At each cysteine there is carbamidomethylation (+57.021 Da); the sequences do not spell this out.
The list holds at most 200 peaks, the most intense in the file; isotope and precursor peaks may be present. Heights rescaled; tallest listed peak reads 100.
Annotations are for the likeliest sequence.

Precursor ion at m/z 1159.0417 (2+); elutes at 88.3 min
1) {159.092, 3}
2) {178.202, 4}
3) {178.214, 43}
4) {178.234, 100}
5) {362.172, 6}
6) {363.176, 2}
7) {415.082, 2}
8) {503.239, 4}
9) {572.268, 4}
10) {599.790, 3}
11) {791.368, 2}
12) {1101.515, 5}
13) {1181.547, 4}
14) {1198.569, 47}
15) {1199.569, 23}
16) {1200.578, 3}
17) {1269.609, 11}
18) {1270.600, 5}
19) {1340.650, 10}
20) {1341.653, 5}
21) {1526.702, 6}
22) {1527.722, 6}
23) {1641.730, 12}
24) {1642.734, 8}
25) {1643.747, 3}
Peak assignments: 503.239 y4; 1101.515 y9; 1198.569 y10 +P; 599.790 y10^2; 1269.609 y11 +A; 1340.650 y12 +A; 1526.702 y14 +GE; 1641.730 y15 +D; 362.172 b3 +VFD; 791.368 b6 +WKD; 1181.547 y10-NH3; 159.092 immonium W; 363.176 b3 isotope; 1199.569 y10 isotope; 1200.578 y10 2nd isotope; 1341.653 y12 isotope; 1642.734 y15 isotope; 1643.747 y15 2nd isotope
Match: VFDWKDGEAAPPVCLEACPR, 0.90
Formula: C102H153N27O31S2; Calculated monoisotopic mass: 2316.0667 Da; Mass error: +0.9 ppm; Explained intensity: 49%; Bond coverage: 8 of 19; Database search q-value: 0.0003; Precursor neutral mass: 2316.069 Da

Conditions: Species sampled: Arabidopsis thaliana. The sample: strain: Col-0; method: IP-MS, 140 min gradient, Orbitrap. Digestion protease: trypsin. The technique used to fragment the peptides was HCD.